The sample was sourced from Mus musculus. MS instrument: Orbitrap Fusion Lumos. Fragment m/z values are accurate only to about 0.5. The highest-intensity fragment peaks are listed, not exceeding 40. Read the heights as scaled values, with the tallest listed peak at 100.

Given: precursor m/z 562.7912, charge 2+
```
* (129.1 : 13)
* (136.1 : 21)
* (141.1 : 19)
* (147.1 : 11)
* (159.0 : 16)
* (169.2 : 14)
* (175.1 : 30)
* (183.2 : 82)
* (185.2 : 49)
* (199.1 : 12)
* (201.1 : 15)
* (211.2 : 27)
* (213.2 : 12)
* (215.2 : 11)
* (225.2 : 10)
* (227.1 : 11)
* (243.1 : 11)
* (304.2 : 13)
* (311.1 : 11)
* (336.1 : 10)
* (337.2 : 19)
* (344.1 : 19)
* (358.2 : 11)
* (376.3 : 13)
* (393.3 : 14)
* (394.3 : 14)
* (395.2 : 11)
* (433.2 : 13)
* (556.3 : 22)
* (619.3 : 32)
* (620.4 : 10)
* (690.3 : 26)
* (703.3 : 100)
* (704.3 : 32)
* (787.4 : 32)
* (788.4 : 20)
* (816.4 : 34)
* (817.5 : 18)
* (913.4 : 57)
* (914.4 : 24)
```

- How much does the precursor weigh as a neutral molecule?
  Subtract 1.00728 from the m/z and multiply the result by 2: 1123.568 Da.

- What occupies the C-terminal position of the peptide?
  The residue is arginine (R).

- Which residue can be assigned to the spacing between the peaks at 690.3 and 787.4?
  They sit 97.1 apart, and that matches proline (P) (residue mass 97.1).

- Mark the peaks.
  159.0,imm. W
175.1,y1
225.2,b2
304.2,y2
394.3,y6²⁺
433.2,y3
619.3,y4
620.4,y4 13C
690.3,y5
787.4,y6
788.4,y6 13C

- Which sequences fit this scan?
  (-17.03)-QLLPAWEER
Match confidence: firm

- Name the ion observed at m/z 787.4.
  m/z 787.4 is identified as y6, representing the last 6 residues (PAWEER), charge 1+.

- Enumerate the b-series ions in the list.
  b2.

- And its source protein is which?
  Putative ATP-dependent RNA helicase DHX57 (Dhx57, Q6P5D3), residues 543 to 551.

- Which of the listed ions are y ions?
  y1, y2, y3, y4, y5 and y6.